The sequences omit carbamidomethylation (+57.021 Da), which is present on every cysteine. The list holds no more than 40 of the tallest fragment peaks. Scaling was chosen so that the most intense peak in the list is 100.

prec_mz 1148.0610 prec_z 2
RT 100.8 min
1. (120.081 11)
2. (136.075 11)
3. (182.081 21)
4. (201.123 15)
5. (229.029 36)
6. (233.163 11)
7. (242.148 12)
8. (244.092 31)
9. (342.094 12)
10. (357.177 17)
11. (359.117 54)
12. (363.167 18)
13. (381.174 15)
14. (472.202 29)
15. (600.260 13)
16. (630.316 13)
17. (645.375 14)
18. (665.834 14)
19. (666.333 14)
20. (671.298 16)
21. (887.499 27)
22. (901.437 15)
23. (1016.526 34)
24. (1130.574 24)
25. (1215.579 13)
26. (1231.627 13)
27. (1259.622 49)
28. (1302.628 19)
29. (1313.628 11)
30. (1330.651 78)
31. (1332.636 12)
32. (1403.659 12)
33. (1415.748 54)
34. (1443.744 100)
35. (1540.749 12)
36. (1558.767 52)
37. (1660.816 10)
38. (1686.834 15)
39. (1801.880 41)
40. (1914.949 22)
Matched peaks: {"120.081": "Imm-F", "136.075": "Imm-Y", "182.081": "y1", "233.163": "a2", "242.148": "int(LQ)", "244.092": "int(EN)", "357.177": "int(IDQ)", "359.117": "int(DQD)", "363.167": "y3-H2O", "381.174": "y3", "472.202": "int(IDQD)", "630.316": "b10^2", "645.375": "b5", "665.834": "b11^2", "666.333": "b11^2 13C", "887.499": "b7", "901.437": "b15^2", "1016.526": "b8", "1130.574": "b9", "1231.627": "a10", "1259.622": "b10", "1313.628": "b11-NH3", "1330.651": "b11", "1415.748": "a12", "1443.744": "b12", "1540.749": "b13-H2O", "1558.767": "b13", "1686.834": "b14", "1801.880": "b15", "1914.949": "b16"}
Top hit: IFLDRLEENEAIDQDLQAY 99%
Mods: none
Elemental formula: C101H155N25O36
Calculated mass: 2294.1067 Da
Mass error: +0.3 ppm
Backbone bonds with an ion: 12 of 18
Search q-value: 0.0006
Source protein: Protein TANC2 (TANC2, Q9HCD6)
Location: 595-613
Protein's organism: Homo sapiens
Termini: one end was not made by the enzyme
Stretches of unproven order: I1-R5, L6-E7, Q17-A18

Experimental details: The sample analysed here came from Homo sapiens. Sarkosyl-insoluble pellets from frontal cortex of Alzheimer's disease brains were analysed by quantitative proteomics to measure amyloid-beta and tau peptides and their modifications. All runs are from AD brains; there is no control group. Digestion protease: trypsin. Fragment spectra were generated by HCD and measured on Orbitrap Eclipse.